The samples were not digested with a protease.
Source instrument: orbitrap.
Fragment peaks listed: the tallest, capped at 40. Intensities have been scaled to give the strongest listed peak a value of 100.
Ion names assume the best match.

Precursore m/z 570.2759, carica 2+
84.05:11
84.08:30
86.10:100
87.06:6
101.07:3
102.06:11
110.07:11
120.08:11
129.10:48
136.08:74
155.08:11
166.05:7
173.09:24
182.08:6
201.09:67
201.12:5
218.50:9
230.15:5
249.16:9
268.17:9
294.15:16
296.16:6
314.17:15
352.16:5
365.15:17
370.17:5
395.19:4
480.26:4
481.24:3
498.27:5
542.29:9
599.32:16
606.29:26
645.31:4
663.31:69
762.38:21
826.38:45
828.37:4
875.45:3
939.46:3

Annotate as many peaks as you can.
imm. L/I 86.10, imm. Y 136.08, y6 663.31, b2 201.09, y7 826.38, imm. K-NH3 84.08, y5 606.29, a2 173.09, y7-CH4SO 762.38, y2 294.15, y6-CH4SO 599.32, b3 314.17, imm. E-H2O 84.05, internal-GP 155.08, a1 102.06, y1 166.05, imm. N 87.06, b3-H2O 296.16, internal-GPNT 370.17, y2-CH4SO 230.15, y3 395.19, y6-H2O 645.31, y8 939.46

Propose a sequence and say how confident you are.
EAIYGPNTKM[Oxidation]
P(correct): 99%

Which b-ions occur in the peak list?
b2 and b3.

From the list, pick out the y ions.
y1, y2, y3, y5, y6, y7 and y8.

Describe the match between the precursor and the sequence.
Calculated m/z 570.2737 implies an error of +3.8 ppm.

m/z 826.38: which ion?
The peak at m/z 826.38 is y7: the last 7 residues (YGPNTKM), charge 1+.